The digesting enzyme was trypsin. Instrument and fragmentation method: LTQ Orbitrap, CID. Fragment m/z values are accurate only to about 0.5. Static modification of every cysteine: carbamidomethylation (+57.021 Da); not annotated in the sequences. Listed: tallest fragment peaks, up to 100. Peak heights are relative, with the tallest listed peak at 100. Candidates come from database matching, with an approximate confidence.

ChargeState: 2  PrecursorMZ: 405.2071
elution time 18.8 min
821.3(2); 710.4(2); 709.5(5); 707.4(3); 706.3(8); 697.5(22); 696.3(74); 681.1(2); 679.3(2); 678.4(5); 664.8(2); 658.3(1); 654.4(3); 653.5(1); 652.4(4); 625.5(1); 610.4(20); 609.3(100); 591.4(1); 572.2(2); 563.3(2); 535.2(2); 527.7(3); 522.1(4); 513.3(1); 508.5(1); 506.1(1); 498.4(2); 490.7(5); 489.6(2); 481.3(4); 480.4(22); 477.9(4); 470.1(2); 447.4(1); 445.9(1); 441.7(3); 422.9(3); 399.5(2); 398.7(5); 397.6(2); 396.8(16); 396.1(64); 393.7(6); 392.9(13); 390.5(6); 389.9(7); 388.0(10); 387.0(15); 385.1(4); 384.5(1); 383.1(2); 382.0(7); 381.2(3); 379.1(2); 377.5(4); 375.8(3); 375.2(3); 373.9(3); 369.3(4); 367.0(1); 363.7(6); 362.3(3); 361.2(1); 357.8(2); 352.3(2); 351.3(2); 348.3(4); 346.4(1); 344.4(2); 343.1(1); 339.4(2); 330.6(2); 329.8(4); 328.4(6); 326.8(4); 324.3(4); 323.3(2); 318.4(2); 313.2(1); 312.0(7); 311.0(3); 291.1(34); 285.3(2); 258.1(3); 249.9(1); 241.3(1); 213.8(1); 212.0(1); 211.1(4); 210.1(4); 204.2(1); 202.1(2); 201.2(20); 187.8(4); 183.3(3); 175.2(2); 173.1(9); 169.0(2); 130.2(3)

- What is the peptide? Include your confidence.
  ISEGFEK
Conf.: strong, 85%
Other possibilities: none found

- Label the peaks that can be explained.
    173.1 a(2)
  201.2 b(2)
  396.1 p-H2O^2
  480.4 y(4)
  481.3 y(4) isotope
  609.3 y(5)
  610.4 y(5) isotope
  678.4 y(6)-H2O
  696.3 y(6)
  697.5 y(6) isotope

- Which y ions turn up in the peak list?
  y4, y5 and y6.

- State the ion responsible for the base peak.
  The signal at m/z 609.3 corresponds to y(5), namely the last 5 residues (EGFEK), charge 1+.